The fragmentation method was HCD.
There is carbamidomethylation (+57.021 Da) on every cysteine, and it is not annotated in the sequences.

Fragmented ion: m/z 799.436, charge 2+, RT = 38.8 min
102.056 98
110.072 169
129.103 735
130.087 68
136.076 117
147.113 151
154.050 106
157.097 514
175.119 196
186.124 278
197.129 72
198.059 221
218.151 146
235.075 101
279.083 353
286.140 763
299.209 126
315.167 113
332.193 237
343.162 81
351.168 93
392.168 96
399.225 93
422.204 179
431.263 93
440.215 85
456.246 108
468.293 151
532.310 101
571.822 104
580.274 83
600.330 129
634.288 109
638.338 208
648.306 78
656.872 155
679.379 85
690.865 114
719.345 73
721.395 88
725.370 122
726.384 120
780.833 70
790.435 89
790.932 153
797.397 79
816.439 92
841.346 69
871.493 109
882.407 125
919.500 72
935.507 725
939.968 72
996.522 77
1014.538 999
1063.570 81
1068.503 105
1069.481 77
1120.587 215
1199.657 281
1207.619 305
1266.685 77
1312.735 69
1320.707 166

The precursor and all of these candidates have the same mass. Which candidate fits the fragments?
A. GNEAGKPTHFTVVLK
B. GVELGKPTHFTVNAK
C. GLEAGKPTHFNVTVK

B, which is GVELGKPTHFTVNAK. How many b and y ions does each candidate match? 2 for A, 22 for B and 2 for C.

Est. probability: 99%
Assignments: y1+ 147.113, y2+ 218.151, y3+ 332.193, y4+ 431.263, y5+ 532.310, y6+ 679.379, y7+ 816.439, y9+ 1014.538, y10++ 571.822, y11+ 1199.657, y11++ 600.330, y12+ 1312.735, y12++ 656.872, y13++ 721.395, b2+ 157.097, b3+ 286.140, b4+ 399.225, b5+ 456.246, b9+ 919.500, b12+ 1266.685, b13++ 690.865, b14++ 726.384, y1-NH3+ 130.087, y3-NH3+ 315.167, y9-H2O+ 996.522, a2+ 129.103, p-H2O++ 790.435, p-NH3++ 790.932, internal GK 186.124, internal LGK 299.209, imm. E 102.056, imm. H 110.072